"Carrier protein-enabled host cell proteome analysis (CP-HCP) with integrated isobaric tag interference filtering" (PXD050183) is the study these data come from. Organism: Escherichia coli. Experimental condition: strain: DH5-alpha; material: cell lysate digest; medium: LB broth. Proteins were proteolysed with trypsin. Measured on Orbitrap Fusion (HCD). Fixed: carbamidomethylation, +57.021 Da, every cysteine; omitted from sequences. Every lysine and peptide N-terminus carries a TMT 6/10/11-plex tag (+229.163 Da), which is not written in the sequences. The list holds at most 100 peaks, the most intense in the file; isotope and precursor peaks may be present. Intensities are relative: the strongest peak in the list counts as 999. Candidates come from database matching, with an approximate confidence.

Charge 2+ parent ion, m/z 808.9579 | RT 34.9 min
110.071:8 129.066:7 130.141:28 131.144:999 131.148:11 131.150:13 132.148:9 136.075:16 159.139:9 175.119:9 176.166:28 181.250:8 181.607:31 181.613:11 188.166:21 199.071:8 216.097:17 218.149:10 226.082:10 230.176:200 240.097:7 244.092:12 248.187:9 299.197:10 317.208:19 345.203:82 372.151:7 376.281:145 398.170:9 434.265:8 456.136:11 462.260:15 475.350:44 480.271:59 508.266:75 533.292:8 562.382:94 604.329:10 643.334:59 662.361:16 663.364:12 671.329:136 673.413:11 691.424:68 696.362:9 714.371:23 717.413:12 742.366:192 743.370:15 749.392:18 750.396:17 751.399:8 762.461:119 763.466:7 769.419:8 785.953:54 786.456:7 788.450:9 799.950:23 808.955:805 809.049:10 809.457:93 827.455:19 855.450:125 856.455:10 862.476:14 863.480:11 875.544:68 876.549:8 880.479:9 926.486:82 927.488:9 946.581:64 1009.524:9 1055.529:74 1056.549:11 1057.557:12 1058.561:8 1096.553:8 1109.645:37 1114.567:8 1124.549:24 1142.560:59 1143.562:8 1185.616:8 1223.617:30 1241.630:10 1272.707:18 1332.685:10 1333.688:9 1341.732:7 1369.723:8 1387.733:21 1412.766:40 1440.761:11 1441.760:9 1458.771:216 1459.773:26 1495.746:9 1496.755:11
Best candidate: S[+27.9949]YYALAESVK (0.90)
Formula: C69[13C]8H119N13[15N]2O22
Monoisotopic mass: 1615.8863 Da
Error: +9.2 ppm
Explained intensity: 77%
Bond coverage: 9 of 9
Order not fixed by the main ion series: none
Ions assigned: 130.141 [tag reporter]; 131.144 [tag reporter]; 131.148 [tag reporter]; 131.150 [tag reporter]; 132.148 [tag reporter 13C]; 136.075 [imm Y]; 317.208 [a1]; 345.203 [b1]; 376.281 [y1]; 475.350 [y2]; 480.271 [a2]; 508.266 [b2]; 562.382 [y3]; 643.334 [a3]; 671.329 [b3]; 673.413 [y4-H2O]; 691.424 [y4]; 714.371 [a4]; 742.366 [b4]; 743.370 [b4 13C]; 762.461 [y5]; 763.466 [y5 13C]; 799.950 [p-H2O++]; 808.955 [p++]; 809.457 [p++ 13C]; 827.455 [a5]; 855.450 [b5]; 856.455 [b5 13C]; 875.544 [y6]; 876.549 [y6 13C]; 926.486 [b6]; 927.488 [b6 13C]; 946.581 [y7]; 1055.529 [b7]; 1109.645 [y8]; 1114.567 [a8]; 1124.549 [b8-H2O]; 1142.560 [b8]; 1143.562 [b8 13C]; 1223.617 [b9-H2O]; 1241.630 [b9]; 1272.707 [y9]